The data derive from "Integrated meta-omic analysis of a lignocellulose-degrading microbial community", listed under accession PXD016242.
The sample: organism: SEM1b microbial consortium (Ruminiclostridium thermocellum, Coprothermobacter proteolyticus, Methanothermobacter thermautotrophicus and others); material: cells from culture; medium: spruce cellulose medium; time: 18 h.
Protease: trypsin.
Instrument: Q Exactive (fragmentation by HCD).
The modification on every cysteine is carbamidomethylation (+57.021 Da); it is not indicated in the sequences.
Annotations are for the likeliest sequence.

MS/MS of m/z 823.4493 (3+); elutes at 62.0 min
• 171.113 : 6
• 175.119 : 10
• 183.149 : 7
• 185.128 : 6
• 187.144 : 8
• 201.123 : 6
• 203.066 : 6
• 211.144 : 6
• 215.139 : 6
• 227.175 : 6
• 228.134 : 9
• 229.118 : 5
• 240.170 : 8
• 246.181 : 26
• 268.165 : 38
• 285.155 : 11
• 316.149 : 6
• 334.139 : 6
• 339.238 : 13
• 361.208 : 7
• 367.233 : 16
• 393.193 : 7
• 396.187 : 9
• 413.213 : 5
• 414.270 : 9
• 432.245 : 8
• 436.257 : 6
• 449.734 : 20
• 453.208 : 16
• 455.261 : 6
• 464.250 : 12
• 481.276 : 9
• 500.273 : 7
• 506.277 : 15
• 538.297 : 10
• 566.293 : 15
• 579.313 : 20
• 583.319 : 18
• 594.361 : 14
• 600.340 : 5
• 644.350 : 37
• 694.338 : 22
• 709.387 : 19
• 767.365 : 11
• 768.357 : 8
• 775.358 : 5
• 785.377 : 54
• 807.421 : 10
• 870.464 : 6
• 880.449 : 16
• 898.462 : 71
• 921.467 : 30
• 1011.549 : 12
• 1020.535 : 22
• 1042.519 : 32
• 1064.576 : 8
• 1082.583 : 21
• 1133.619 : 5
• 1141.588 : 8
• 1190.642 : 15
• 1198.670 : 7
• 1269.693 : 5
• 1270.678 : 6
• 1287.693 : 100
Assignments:
1287.69  y12
898.46  b9
785.38  b8
268.17  int. AVP
644.35  y12++
921.47  y8
246.18  y2
694.34  y6
1020.54  y9
1082.58  b11
579.31  y5
583.32  b6
880.45  b9-H2O
453.21  b5-NH3
367.23  int. VPGL
1190.64  y11
566.29  b6-NH3
594.36  int. PGLVNL
1011.55  b10
285.16  b3
767.37  b8-H2O
807.42  y7
481.28  int. PGLVN
228.13  int. VQ
396.19  b4-NH3
1064.58  b11-H2O
768.36  b8-NH3
432.25  y4
361.21  y3
334.14  int. DFA
870.46  a9
316.15  int. ISD
201.12  int. IS
171.11  int. GI
185.13  int. IA
227.18  int. LI
203.07  int. SD
413.21  b4
229.12  int. DL
1133.62  y10
1269.69  y12-H2O
Putative peptide: QGVQGISDLIAVPGLVNLDFADVK (very high)
Elemental formula: C111H182N28O35 | Share of listed intensity explained: 76% | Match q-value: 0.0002 | Protein's organism: Acetivibrio thermocellus | Neutral mass: 2467.326 Da | Residues the ladder does not order: Q1-V3, G5-I6, S7-D8, V23-K24